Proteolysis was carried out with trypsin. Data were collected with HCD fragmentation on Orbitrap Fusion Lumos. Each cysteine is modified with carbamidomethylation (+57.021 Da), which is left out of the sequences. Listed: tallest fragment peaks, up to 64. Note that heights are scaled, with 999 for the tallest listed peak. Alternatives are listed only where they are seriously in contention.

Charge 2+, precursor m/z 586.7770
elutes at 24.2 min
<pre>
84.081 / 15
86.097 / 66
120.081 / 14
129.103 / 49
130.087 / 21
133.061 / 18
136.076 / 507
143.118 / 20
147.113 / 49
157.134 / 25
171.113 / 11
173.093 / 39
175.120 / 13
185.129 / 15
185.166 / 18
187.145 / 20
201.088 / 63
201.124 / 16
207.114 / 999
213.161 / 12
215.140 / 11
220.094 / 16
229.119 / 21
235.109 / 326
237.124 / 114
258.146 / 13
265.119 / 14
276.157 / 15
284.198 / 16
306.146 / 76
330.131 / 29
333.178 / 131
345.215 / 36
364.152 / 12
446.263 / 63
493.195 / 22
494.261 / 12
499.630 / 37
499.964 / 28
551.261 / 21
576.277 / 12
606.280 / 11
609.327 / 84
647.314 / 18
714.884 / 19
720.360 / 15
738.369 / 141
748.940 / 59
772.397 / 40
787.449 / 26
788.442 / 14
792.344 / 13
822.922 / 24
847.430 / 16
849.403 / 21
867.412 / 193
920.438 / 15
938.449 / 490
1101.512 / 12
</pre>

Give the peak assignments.
147.113 y(1) +K, 276.157 y(2) +E, 333.178 y(3) +G, 446.263 y(4) +L, 609.327 y(5) +Y, 738.369 y(6) +E, 867.412 y(7) +E, 938.449 y(8) +A, 1101.512 y(9) +Y, 551.261 y(9) 2+, 235.109 b(2) +AY, 306.146 b(3) +A, 129.103 y(1)-H2O, 130.087 y(1)-NH3, 258.146 y(2)-H2O, 720.360 y(6)-H2O, 849.403 y(7)-H2O, 920.438 y(8)-H2O, 207.114 a(2), 143.118 LG-CO internal, 171.113 LG internal, 173.093 AE-CO internal, 201.088 AE internal, 330.131 AEE internal, 364.152 YAE internal, 493.195 YAEE internal, 84.081 imm. K-NH3, 86.097 imm. L/I, 136.076 imm. Y

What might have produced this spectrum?
AYAEEYLGEK
Probability correct: 0.99

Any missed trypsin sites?
No missed cleavages.

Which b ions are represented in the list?
b2 and b3.

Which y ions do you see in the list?
y1, y2, y3, y4, y5, y6, y7, y8 and y9.